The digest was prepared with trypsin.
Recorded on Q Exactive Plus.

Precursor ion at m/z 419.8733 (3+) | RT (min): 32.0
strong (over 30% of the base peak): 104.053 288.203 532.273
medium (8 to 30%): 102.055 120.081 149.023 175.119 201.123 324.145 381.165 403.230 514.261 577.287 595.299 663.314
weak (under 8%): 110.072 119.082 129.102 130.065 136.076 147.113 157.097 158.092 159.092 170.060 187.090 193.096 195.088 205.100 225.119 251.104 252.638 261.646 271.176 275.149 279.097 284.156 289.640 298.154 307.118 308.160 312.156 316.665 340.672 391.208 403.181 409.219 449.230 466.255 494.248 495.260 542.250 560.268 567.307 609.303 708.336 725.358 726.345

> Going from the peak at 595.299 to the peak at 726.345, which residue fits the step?
Gap of 131.046 observed, consistent with residue mass 131.040 for methionine (M).

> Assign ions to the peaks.
288.203 = y2, 532.273 = y4, 104.053 = imm M, 175.119 = y1, 403.230 = y3, 324.145 = b2, 577.287 = b5-H2O, 595.299 = b5, 381.165 = b3, 102.055 = imm E, 514.261 = y4-H2O, 663.314 = y5, 494.248 = b4, 159.092 = imm W, 110.072 = imm H, 466.255 = a4, 271.176 = y2-NH3, 542.250 = b9 2+, 158.092 = y1-NH3, 567.307 = a5, 195.088 = internal HG, 726.345 = b6, 298.154 = b5 2+, 708.336 = b6-H2O, 409.219 = internal HGLT

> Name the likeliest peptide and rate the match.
{"WHGLTMEDIR": 0.99}

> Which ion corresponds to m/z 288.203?
m/z: 288.203 | Ion: y2 | Description: the last 2 residues (IR), charge 1+